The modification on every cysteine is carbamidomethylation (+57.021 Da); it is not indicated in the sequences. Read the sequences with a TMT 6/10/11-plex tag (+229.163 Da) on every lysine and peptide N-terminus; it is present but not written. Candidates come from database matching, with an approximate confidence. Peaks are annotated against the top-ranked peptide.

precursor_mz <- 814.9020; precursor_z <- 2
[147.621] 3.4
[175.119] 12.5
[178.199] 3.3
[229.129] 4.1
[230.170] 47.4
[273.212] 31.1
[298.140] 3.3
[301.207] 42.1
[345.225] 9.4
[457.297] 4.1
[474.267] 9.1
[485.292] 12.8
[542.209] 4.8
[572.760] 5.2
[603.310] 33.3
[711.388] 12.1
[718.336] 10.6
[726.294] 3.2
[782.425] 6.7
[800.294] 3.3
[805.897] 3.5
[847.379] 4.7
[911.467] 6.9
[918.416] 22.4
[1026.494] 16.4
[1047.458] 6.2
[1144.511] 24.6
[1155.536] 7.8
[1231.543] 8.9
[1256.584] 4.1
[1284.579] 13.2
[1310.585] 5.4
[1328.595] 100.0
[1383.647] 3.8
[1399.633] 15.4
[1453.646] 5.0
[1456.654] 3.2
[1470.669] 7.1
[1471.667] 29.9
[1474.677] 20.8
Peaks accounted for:
y1 175.119
y3 345.225
y4 474.267
y5 603.310
y6 718.336
y7 847.379
y8 918.416
y9 1047.458
y10 1144.511
y10++ 572.760
y11 1231.543
y12 1328.595
b1 301.207
b3 485.292
b5 711.388
b6 782.425
b7 911.467
b8 1026.494
b9 1155.536
b10 1284.579
b11 1383.647
y2-NH3 229.129
y12-H2O 1310.585
a1 273.212
a3 457.297
a10 1256.584
prec-H2O++ 805.897
int(PEA) 298.140
int(PEAED) 542.209
tag ion 230.170
Interpretation: APSPEAEDEEVAR, 99%
Formula: C65[13C]4H110N17[15N]O27 | Error: +0.1 ppm | Explained intensity: 83% | Cleavages seen: 12 of 12 | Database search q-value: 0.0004 | Source protein: Retinol dehydrogenase 13 (Rdh13, Q8CEE7) | Position in protein: 295-307 | Measured neutral mass: 1627.789 Da | Residues the ladder does not order: none

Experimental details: Biological source: Mus musculus. The sample was digested using trypsin. Instrument: Orbitrap Fusion Lumos; fragmentation: HCD.